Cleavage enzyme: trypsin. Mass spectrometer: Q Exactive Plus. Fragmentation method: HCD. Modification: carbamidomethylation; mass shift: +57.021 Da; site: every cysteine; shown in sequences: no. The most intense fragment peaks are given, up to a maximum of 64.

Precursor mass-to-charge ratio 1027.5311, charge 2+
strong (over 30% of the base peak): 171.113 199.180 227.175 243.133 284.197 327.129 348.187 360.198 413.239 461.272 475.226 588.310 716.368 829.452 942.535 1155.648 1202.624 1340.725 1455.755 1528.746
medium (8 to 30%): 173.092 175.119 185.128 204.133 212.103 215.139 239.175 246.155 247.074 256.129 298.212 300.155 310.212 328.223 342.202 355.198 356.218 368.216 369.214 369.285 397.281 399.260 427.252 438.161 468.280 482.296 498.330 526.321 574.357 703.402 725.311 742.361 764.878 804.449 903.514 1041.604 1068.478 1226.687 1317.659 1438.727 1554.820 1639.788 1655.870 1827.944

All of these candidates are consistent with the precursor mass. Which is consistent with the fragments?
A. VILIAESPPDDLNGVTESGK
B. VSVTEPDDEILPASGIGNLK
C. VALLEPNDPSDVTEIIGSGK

(C)

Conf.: 90%
Assignments:
mz,ion
1528.746,y15+
284.197,b3+
1202.624,y12+
171.113,b2+
348.187,y4+
327.129,int PND
461.272,y5+
413.239,int EIIG
804.449,y8+
427.252,int ALLE
764.878,y15++
298.212,int ALL
574.357,y6+
903.514,y9+
397.281,b4+
356.218,int LLE
369.285,a4+
1317.659,y13+
703.402,y7+
498.330,a5+
204.133,y2+
526.321,b5+
1639.788,y16-H2O+